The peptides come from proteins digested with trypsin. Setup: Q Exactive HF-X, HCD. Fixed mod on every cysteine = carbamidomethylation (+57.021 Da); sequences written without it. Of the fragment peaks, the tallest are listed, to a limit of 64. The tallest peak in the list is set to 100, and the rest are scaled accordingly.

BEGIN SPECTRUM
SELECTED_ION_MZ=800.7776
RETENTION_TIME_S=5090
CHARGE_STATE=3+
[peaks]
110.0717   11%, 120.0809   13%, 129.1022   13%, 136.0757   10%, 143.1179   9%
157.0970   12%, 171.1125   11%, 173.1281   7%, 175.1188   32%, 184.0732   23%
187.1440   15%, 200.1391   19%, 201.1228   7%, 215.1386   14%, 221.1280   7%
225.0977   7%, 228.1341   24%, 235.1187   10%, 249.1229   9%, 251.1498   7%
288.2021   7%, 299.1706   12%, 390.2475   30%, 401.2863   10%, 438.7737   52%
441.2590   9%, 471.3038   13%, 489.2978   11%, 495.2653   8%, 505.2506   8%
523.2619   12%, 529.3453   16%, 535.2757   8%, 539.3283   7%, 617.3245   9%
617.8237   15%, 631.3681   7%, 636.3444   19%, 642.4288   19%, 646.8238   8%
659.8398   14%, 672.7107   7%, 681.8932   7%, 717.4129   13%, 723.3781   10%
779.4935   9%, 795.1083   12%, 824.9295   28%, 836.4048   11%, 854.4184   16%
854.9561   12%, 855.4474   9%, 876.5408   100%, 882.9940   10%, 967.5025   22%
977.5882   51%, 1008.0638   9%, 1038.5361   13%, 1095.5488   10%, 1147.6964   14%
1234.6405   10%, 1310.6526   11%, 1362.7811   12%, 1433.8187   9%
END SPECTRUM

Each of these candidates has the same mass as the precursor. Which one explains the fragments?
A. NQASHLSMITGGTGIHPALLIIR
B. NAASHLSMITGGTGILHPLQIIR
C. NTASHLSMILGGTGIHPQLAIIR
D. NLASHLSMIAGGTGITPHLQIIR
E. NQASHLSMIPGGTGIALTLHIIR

Which one? D, NLASHLSMIAGGTGITPHLQIIR. Matches (b and y ions) = 3 for A, 7 for B, 3 for C, 27 for D and 4 for E.

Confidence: 0.99
Identified fragments:
110.07 → immonium H
143.12 → GI-CO internal
171.11 → GI internal
173.13 → LS-CO internal
175.12 → y1
187.14 → IT-CO internal
200.14 → a2
201.12 → LS internal
215.14 → IT internal
225.10 → SH internal
228.13 → b2
235.12 → PH internal
251.15 → HL internal
288.20 → y2
299.17 → b3
390.25 → y6++
401.29 → y3
438.77 → y7++
489.30 → y8++
495.27 → a5
505.25 → b5-H2O
523.26 → b5
529.35 → y4
636.34 → b6
642.43 → y5
646.82 → b14-H2O++
681.89 → y13++
717.41 → y14++
723.38 → b7
779.49 → y6
795.11 → p-NH3+++
836.40 → b8-H2O
854.42 → b8
876.54 → y7
882.99 → y17++
967.50 → b9
977.59 → y8
1008.06 → y19++
1038.54 → b10
1147.70 → y10
1310.65 → b14
1362.78 → y13
1433.82 → y14